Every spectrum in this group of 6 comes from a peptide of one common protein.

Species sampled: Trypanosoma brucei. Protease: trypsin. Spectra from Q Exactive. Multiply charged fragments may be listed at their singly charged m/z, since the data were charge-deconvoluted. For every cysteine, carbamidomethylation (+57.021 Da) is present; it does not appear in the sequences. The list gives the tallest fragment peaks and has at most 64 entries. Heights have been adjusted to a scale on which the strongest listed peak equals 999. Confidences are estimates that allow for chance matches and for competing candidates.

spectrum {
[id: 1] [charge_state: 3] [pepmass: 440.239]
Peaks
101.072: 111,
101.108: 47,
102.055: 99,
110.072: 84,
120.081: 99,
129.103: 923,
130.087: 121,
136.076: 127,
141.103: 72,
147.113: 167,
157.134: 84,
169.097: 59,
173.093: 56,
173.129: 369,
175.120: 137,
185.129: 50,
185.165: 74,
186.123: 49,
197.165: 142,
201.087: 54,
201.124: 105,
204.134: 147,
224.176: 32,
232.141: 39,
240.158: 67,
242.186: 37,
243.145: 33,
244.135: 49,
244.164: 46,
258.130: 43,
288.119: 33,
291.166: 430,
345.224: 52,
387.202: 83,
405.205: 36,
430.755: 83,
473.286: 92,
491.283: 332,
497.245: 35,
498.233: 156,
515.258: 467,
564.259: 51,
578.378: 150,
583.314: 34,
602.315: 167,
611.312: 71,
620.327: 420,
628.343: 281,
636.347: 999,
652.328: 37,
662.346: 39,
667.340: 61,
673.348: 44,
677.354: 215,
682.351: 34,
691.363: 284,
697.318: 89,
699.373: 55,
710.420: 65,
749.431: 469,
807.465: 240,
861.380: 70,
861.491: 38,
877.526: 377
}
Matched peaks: 147.11 y1, 204.13 y2, 291.17 y3, 491.28 y5, 620.33 y6, 691.36 y7, 243.15 b2, 387.20 b4, 515.26 b5, 258.13 b5++, 628.34 b6, 699.37 b7, 129.10 y1-H2O, 130.09 y1-NH3, 186.12 y2-H2O, 602.32 y6-H2O, 673.35 y7-H2O, 497.25 b5-H2O, 498.23 b5-NH3, 611.31 b6-NH3, 682.35 b7-NH3, 101.11 a1, 288.12 AES internal, 101.07 imm Q, 102.06 imm E
Proposed peptide: KNSGQLAESLSGK
Probability: 99%

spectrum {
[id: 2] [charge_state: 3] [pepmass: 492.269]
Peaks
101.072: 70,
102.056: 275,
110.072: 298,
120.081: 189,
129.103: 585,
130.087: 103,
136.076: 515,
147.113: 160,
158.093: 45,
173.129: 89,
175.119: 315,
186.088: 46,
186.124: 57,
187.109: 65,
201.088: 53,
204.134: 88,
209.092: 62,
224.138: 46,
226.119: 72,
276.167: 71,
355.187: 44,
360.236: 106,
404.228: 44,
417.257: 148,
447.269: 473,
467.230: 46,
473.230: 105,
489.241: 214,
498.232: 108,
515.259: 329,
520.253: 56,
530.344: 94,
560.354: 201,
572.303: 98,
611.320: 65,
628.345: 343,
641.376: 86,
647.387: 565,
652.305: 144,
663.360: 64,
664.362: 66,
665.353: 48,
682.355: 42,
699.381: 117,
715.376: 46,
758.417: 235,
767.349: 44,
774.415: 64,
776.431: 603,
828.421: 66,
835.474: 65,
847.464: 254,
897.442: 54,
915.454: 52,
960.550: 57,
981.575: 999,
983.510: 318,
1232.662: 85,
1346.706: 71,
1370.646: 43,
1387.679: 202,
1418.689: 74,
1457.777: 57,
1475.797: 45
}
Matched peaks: 175.12 y1, 360.24 y3, 447.27 y4, 224.14 y4++, 560.35 y5, 647.39 y6, 776.43 y7, 847.46 y8, 960.55 y9, 1232.66 y12, 1346.71 y13, 515.26 b5, 628.35 b6, 699.38 b7, 828.42 b8, 915.45 b9, 158.09 y1-NH3, 758.42 y7-H2O, 226.12 b2-NH3, 498.23 b5-NH3, 611.32 b6-NH3, 682.36 b7-NH3, 897.44 b9-H2O, 186.09 GQ internal, 186.12 GK internal, 201.09 AE internal, 101.07 imm Q, 102.06 imm E
Proposed peptide: KNSGQLAESLSGKR
Probability: 99%

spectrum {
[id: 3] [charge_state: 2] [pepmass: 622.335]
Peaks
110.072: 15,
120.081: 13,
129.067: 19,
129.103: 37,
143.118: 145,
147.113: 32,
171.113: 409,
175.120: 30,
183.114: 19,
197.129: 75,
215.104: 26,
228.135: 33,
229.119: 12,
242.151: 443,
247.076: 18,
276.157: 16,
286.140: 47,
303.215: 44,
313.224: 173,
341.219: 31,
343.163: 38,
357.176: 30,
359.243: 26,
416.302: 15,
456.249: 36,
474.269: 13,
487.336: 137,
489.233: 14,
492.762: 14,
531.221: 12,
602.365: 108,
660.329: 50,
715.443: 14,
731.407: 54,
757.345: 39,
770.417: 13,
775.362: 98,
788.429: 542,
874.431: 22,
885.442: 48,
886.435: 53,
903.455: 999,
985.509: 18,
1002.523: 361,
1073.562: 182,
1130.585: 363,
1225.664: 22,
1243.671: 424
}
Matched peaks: 147.11 y1, 303.22 y2, 416.30 y3, 487.34 y4, 602.37 y5, 731.41 y6, 788.43 y7, 903.46 y8, 1002.52 y9, 1073.56 y10, 1130.59 y11, 171.11 b2, 242.15 b3, 341.22 b4, 456.25 b5, 757.35 b8, 129.10 y1-H2O, 770.42 y7-H2O, 885.44 y8-H2O, 886.44 y8-NH3, 492.76 y9-H2O++, 143.12 a2, 313.22 a4, 1243.67 p, 129.07 GA internal, 215.10 VD internal, 228.14 GAV internal, 286.14 AVD internal, 343.16 GAVD internal
Proposed peptide: LGAVDGEDAIRK
Probability: 99%

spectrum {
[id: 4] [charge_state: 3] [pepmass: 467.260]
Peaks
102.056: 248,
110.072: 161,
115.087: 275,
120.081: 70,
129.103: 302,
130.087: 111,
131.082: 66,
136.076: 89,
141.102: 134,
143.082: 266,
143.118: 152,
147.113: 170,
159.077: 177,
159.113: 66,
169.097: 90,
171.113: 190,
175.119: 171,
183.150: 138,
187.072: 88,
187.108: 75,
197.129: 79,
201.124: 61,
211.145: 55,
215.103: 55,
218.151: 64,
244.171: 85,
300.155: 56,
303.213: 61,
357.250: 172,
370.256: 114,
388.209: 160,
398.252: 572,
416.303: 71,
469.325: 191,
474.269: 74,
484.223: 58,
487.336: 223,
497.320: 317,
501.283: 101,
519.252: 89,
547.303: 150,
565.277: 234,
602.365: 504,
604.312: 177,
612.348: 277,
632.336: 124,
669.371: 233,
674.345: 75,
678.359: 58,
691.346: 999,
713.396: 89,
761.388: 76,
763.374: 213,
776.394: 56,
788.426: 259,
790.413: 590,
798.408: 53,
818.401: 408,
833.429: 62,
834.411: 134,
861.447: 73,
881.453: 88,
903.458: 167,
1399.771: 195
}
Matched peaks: 147.11 y1, 303.21 y2, 416.30 y3, 487.34 y4, 244.17 y4++, 602.37 y5, 788.43 y7, 903.46 y8, 398.25 b4, 497.32 b5, 612.35 b6, 669.37 b7, 798.41 b8, 129.10 y1-H2O, 130.09 y1-NH3, 469.33 y4-H2O, 713.40 y6-H2O, 484.22 b10-NH3++, 370.26 a4, 1399.77 p, 300.16 DAI internal, 102.06 imm E
Proposed peptide: RLGAVDGEDAIRK
Probability: 99%

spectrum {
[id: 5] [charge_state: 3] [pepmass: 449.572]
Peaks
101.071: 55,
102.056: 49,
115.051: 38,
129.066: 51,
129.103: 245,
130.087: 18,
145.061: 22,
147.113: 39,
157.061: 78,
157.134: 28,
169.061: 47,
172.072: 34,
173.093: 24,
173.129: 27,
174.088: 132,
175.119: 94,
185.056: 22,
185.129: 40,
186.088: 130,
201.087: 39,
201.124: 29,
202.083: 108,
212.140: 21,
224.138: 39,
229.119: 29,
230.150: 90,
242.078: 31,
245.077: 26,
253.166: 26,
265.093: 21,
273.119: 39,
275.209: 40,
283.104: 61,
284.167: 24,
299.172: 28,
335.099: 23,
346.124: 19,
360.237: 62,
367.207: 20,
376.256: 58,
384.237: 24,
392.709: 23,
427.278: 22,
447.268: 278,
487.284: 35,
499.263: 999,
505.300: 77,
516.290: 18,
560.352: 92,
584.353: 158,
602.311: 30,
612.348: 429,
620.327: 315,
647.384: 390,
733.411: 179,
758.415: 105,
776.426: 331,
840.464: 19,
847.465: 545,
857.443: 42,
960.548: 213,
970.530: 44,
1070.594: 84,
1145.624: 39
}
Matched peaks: 175.12 y1, 360.24 y3, 447.27 y4, 224.14 y4++, 560.35 y5, 647.38 y6, 776.43 y7, 847.47 y8, 960.55 y9, 1145.62 y11, 202.08 b2, 758.42 y7-H2O, 1070.59 y10-H2O, 185.06 b2-NH3, 242.08 b3-NH3, 174.09 a2, 273.12 SGQ internal, 299.17 GQL internal, 101.07 imm Q, 102.06 imm E
Proposed peptide: NSGQLAESLSGKR
Probability: 99%

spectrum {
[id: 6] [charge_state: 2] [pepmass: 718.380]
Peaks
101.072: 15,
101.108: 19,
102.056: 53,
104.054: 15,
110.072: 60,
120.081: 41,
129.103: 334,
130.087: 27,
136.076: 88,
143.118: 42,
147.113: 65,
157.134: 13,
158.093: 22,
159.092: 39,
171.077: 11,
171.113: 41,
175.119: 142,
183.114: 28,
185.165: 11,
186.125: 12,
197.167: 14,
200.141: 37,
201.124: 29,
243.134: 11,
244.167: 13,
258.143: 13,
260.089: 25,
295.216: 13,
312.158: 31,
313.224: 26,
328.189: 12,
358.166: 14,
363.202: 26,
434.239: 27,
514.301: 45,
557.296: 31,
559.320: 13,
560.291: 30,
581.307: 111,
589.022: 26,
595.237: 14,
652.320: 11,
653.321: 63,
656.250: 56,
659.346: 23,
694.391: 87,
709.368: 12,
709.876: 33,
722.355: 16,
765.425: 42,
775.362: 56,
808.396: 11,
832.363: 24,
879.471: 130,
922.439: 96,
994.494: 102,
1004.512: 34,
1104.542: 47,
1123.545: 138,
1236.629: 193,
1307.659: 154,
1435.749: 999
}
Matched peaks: 175.12 y1, 363.20 y3, 434.24 y4, 581.31 y5, 694.39 y6, 765.43 y7, 879.47 y8, 994.49 y9, 1123.55 y10, 1236.63 y11, 1307.66 y12, 200.14 b2, 313.22 b3, 557.30 b5, 158.09 y1-NH3, 183.11 b2-NH3, 295.22 b3-H2O, 653.32 b6-H2O, 101.11 a1, 709.37 p-H2O++, 709.88 p-NH3++, 102.06 imm E, 120.08 imm F
Proposed peptide: KALEDNAIFASTR
Probability: 99%

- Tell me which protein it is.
  Uncharacterized protein (Tb03.48K5.60, Q582S6).

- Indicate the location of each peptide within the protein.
  KNSGQLAESLSGK (115-127), KNSGQLAESLSGKR (115-128), NSGQLAESLSGKR (116-128), RLGAVDGEDAIRK (128-140), LGAVDGEDAIRK (129-140), KALEDNAIFASTR (289-301).

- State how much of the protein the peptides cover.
  Coverage = 39/305 residues = 13%.